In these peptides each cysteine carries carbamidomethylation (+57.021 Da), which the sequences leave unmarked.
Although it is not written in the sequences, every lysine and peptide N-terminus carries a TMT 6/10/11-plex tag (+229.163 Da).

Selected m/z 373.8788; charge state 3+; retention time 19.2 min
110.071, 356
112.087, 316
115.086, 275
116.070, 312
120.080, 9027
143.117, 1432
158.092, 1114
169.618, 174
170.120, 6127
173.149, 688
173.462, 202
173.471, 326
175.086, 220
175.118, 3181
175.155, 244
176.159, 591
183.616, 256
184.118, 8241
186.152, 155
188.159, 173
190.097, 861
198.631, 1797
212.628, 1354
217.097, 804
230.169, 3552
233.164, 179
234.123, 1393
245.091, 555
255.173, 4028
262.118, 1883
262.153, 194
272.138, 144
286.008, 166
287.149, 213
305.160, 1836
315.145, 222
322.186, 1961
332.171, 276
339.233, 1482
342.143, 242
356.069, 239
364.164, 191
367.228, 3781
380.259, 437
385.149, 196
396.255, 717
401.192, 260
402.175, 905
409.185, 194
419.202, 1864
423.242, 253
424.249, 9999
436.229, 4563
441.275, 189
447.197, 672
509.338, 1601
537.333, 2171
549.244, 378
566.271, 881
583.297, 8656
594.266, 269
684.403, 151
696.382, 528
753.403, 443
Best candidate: HGIFNFR 99%
Theoretical neutral mass: 1118.6188 Da; Explained intensity: 74%; Cleavages seen: 6 of 6; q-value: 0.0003; Taxon: Chaetomium thermophilum; Stretches of unproven order: none
Fragment annotation:
175.118,y1 +R
322.186,y2 +F
436.229,y3 +N
583.297,y4 +F
696.382,y5 +I
753.403,y6 +G
367.228,b1 +H
184.118,b1^2+
424.249,b2 +G
212.628,b2^2+
537.333,b3 +I
684.403,b4 +F
158.092,y1-NH3
305.160,y2-NH3
419.202,y3-NH3
566.271,y4-NH3
339.233,a1
396.255,a2
509.338,a3
234.123,internal-FN-CO
262.118,internal-FN
409.185,internal-FNF
110.071,imm H
112.087,imm R-NH3
120.080,imm F
230.169,cleaved tag

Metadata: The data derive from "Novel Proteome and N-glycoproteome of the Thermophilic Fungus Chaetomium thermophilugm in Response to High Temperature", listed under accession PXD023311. Species sampled: Thermochaetoides thermophila. Sample details: strain: CGMCC 3.17990; material: mycelium; medium: CCM medium; time: 3 days growth; temperature: 30, 50 and 55 °C mixed in one TMT set; fraction: 17. The enzyme used for digestion was trypsin. The fragmentation method was HCD, and the measurements were made on Q Exactive Plus.